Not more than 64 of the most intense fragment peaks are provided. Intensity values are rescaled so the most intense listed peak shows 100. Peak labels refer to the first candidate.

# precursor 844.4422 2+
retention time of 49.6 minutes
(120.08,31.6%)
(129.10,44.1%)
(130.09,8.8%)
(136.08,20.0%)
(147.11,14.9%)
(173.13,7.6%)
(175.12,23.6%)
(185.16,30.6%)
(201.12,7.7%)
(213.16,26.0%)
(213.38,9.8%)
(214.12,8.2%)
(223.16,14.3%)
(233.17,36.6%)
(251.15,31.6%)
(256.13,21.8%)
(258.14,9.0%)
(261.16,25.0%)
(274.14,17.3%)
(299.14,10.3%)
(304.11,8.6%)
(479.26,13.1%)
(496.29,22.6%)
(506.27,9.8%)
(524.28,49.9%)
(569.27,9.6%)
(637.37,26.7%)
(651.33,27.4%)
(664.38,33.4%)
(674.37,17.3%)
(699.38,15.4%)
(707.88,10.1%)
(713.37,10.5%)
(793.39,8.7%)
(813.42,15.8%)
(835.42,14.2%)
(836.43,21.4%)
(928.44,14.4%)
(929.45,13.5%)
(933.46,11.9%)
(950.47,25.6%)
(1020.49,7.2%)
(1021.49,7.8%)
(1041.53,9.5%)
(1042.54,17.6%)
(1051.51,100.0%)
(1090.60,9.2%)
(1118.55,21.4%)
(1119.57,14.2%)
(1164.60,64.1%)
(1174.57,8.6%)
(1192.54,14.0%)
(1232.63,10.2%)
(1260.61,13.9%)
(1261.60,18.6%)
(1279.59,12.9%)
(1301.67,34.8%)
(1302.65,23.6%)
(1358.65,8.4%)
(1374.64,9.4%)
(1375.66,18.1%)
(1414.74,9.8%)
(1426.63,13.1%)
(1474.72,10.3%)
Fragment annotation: y1 at 175.12, y5 at 664.38, y7 at 836.43, y8 at 950.47, y9 at 1051.51, y10 at 1164.60, y11 at 1301.67, y11++ at 651.33, y12 at 1414.74, y12++ at 707.88, b3 at 274.14, b5 at 524.28, b6 at 637.37, b3-H2O at 256.13, b5-H2O at 506.27, a5 at 496.29, int VL-CO at 185.16, int VL at 213.16, int LH-CO at 223.16, int IF-CO at 233.17, int LH at 251.15, int IF at 261.16, immonium F at 120.08
Assignment: SSVLHITNGDIFTQR
How sure: very high
Modifications: none; Calculated mass: 1686.8689 Da; Error: +0.5 ppm; Intensity explained: 56%; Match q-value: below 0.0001; Precursor neutral mass: 1686.870 Da; Residues whose order the peaks leave open: S1-V3, G9-D10, I11-Q14

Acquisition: The origin of the sample is Maribacter sp. MAR_2009_72. Protease for the digest: trypsin. The measurements used Q Exactive HF as the mass spectrometer and HCD for fragmentation.